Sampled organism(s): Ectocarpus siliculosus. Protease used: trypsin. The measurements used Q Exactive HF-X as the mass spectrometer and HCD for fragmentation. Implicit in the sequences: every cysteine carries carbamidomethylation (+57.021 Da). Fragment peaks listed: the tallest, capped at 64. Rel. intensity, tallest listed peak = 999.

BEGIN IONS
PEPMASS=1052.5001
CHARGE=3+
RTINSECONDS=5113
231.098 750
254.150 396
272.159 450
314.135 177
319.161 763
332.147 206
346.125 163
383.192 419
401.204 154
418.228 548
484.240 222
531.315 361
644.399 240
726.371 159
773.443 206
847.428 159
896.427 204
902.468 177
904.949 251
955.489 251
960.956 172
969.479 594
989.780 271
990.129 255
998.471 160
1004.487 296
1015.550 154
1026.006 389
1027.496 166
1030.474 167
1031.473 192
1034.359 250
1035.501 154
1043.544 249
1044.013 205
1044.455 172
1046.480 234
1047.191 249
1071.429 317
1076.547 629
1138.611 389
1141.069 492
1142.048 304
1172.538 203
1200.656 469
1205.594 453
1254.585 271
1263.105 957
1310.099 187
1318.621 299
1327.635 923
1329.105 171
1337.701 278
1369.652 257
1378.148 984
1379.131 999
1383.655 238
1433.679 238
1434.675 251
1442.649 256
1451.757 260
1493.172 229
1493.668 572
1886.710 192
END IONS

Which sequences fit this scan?
VATETEDEETIEDEINHGQLEELLVDGK (0.99)

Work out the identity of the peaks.
y24++: 1378.148
y22++: 1263.105
y23++: 1327.635
y3: 319.161
int(TE): 231.098
y19++: 1076.547
y17++: 969.479
y26++ M+1: 1493.668
y4: 418.228
y20++: 1141.069
y11: 1200.656
y21++: 1205.594
b3: 272.159
b4-H2O: 383.192
b3-H2O: 254.150
y18++: 1026.006
y5: 531.315
y23-H2O++: 1318.621
y12: 1337.701
y22-NH3++: 1254.585
y13: 1451.757
b24++: 1369.652
y25++: 1442.649
y16++: 904.949
y6: 644.399
y25-H2O++: 1433.679
parent-H2O+++: 1046.480
y26++: 1493.172
b5-H2O: 484.240
y7: 773.443
int(TET): 332.147
y16-NH3++: 896.427
int(TET-H2O): 314.135
y8: 902.468
y17-NH3++: 960.956
int(TED): 346.125
y15++: 847.428
y13++: 726.371
b4: 401.204
y9: 1015.550

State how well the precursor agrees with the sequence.
Theoretical m/z = 1052.4965, thus error = +3.4 ppm.